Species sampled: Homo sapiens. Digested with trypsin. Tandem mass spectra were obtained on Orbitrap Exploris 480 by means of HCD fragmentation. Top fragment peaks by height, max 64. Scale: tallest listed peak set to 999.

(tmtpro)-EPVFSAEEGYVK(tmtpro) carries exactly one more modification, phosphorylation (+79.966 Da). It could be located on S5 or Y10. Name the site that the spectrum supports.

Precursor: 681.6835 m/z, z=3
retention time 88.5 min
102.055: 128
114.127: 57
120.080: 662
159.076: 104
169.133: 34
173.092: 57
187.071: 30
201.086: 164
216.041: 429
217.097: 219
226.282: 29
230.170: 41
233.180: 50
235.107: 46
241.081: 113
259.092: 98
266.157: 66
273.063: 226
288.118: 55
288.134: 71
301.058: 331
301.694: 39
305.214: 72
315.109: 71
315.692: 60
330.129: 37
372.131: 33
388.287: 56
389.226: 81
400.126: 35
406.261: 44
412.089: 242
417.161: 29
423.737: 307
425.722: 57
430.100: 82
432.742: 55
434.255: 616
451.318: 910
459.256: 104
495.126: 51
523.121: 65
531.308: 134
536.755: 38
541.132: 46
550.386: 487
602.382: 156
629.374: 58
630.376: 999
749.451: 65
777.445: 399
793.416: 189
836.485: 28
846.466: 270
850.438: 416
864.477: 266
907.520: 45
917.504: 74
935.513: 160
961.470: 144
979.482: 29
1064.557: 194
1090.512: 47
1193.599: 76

The peptide is (tmtpro)-EPVFSAEEGY(ph)VK(tmtpro); the site is Y10. Y10, not S5, is consistent with y4 at 850.438, b5 at 864.477 and b7 at 1064.557.

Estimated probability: 0.99
Labelled peaks:
630.376,b3
451.318,y1
120.080,imm(F)
434.255,b1
550.386,y2
216.041,imm(Y(ph))
850.438,y4
777.445,b4
301.058,internal GY(ph)
846.466,b5-H2O
864.477,b5
412.089,internal EGY(ph)-H2O
273.063,internal GY(ph)-CO
217.097,internal FS-H2O
1064.557,b7
793.416,y3
201.086,internal AE
935.513,b6
602.382,a3
961.470,y5-H2O
531.308,b2
102.055,imm(E)
241.081,internal EE-H2O
159.076,internal SA
259.092,internal EE
430.100,internal EGY(ph)
1193.599,b8
917.504,b6-H2O
305.214,cleaved tag
749.451,a4
425.722,y4++
173.092,internal AE-CO
288.118,internal SAE
1090.512,y6-H2O
235.107,internal FS
907.520,a6
406.261,a1
330.129,internal AEE
400.126,internal GY(ph)V
187.071,internal EG
979.482,y5
417.161,internal SAEE
836.485,a5